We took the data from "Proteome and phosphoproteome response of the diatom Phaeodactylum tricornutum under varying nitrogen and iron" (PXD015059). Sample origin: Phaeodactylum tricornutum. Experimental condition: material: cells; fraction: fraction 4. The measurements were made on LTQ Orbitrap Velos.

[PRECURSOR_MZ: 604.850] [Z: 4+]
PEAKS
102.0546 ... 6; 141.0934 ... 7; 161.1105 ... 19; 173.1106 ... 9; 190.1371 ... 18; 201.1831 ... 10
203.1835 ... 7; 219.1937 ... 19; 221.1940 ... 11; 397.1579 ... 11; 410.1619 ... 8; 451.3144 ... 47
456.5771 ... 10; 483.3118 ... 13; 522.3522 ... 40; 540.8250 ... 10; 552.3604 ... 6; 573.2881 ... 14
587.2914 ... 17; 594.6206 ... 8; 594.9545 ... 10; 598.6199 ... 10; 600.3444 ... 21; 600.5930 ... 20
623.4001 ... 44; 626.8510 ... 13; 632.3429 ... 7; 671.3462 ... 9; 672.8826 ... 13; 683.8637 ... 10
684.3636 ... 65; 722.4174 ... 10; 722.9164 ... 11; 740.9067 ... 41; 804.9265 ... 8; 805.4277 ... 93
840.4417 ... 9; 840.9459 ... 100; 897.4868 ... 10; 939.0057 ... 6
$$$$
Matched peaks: 451.3144 is y_1 +K[iTRAQ8plex], 522.3522 is y_2 +A, 623.4001 is y_3 +T, 483.3118 is b_3++ +[iTRAQ8plex]-EVK[iTRAQ8plex], 540.8250 is b_4++ +D, 626.8510 is b_6++ +GD, 684.3636 is b_7++ +D, 740.9067 is b_8++ +L, 805.4277 is b_9++ +E, 840.9459 is b_10++ +A, 897.4868 is b_11++ +L, 939.0057 is b_12-H2O++, 600.3444 is precursor-H2O++++, 600.5930 is precursor-NH3++++, 102.0546 is immonium E
Possible sequences:
  [iTRAQ8plex]-EVK[iTRAQ8plex]DGDDLEALTAK[iTRAQ8plex] (confident)
Mods: an iTRAQ 8-plex tag on the N-terminus, an iTRAQ 8-plex tag on K3 and an iTRAQ 8-plex tag on K14; Intensity explained: 66%; Bond coverage: 10 of 13; Order taken from the database: E1-K3, G5-D6